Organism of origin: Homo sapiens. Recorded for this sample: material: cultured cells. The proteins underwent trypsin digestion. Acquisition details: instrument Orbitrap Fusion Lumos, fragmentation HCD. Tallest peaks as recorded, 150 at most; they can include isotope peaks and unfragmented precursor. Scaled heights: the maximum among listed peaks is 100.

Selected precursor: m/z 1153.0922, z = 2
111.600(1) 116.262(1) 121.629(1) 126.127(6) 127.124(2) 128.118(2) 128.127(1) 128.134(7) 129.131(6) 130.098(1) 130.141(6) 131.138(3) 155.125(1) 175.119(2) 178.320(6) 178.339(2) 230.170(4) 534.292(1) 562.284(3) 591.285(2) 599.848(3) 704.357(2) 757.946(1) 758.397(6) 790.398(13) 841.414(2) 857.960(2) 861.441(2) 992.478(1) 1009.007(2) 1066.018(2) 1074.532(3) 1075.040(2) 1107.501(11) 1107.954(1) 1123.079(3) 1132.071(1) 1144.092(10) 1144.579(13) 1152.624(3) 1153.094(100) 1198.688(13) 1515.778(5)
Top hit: [+229.1629]-GMGSLDAMDK[+229.1629]HLSSQNR
How sure: secure, 99%
PTMs: a TMT 6/10/11-plex tag on the N-terminus and a TMT 6/10/11-plex tag on K10
Calculated monoisotopic mass: 2304.1720 Da
Precursor mass error: -0.9 ppm
Intensity explained: 89%
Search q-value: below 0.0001
Precursor neutral mass: 2304.170 Da
Peak annotations: 126.127 [tag reporter], 127.124 [tag reporter], 128.127 [tag reporter], 128.134 [tag reporter], 129.131 [tag reporter], 130.141 [tag reporter], 131.138 [tag reporter], 175.119 [y1], 230.170 [whole tag], 534.292 [a4], 562.284 [b4], 591.285 [y5], 599.848 [y8^2], 704.357 [y6], 758.397 [y11^2], 790.398 [b6], 841.414 [y7], 857.960 [b12^2], 861.441 [b7], 992.478 [b8], 1009.007 [b15^2], 1066.018 [b16^2], 1107.501 [b9], 1144.092 [parent-18^2], 1144.579 [parent-17^2], 1153.094 [parent^2], 1198.688 [y8], 1515.778 [y11]